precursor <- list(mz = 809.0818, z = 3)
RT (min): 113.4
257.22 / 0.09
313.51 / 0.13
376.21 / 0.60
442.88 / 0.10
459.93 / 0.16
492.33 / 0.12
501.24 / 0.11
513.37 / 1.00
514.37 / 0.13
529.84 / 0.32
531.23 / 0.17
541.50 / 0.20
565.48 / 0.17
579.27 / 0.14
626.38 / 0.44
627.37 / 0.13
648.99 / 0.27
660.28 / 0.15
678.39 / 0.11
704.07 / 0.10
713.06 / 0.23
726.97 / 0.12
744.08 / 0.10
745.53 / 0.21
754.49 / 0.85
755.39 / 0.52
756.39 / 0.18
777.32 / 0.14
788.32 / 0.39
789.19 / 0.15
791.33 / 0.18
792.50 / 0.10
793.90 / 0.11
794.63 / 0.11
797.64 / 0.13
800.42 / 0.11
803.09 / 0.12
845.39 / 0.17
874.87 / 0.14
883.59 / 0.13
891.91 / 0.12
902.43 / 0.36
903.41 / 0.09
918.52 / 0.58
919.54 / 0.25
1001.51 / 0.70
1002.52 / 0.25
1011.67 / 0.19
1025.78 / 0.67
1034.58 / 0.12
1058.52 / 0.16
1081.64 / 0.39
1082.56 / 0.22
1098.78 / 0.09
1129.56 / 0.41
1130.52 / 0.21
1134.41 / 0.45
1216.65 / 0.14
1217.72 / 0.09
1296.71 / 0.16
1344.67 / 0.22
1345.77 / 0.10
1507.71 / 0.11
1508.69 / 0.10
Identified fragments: 376.21 is y1 | 513.37 is y2 | 626.38 is y3 | 918.52 is y5 | 459.93 is y5++ | 1081.64 is y6 | 541.50 is y6++ | 1296.71 is y8 | 648.99 is y8++ | 713.06 is y10++ | 791.33 is y12++ | 883.59 is y14++ | 531.23 is b3 | 660.28 is b4 | 788.32 is b5 | 845.39 is b6 | 902.43 is b7 | 1001.51 is b8 | 1058.52 is b9 | 529.84 is b9++ | 1129.56 is b10 | 565.48 is b10++ | 1216.65 is b11 | 1344.67 is b12 | 1507.71 is b13 | 754.49 is b13++ | 1025.78 is b17++ | 745.53 is b13-H2O++ | 803.09 is prec-H2O+++ | 514.37 is y2 iso1 | 627.37 is y3 iso1 | 789.19 is b5 iso1 | 903.41 is b7 iso1 | 919.54 is y5 iso1 | 1002.52 is b8 iso1 | 1082.56 is y6 iso1 | 1130.52 is b10 iso1 | 1217.72 is b11 iso1 | 1345.77 is b12 iso1 | 1508.69 is b13 iso1
Candidate peptides: {"[+229.1629]-TAEEQGGVGASQYYELHK[+229.1629]": "near certain"}
PTMs: a TMT 6/10/11-plex tag on the N-terminus and a TMT 6/10/11-plex tag on K18; Monoisotopic mass: 2424.2327 Da; Precursor error: -3.8 ppm; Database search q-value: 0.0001; Species: Rattus norvegicus; Observed mass: 2424.224 Da

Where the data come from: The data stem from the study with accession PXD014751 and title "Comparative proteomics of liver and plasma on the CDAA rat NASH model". The biological material was derived from Rattus norvegicus. Experimental condition: strain: Han Wistar (RjHan:WI); time: 12 weeks on diet; diet: CDAA and CSAA animals mixed in one TMT plex. Proteolysis was carried out with trypsin. Recorded with CID fragmentation (instrument: Orbitrap Fusion Lumos). Fragments were measured at unit resolution, so match them within 0.5 m/z.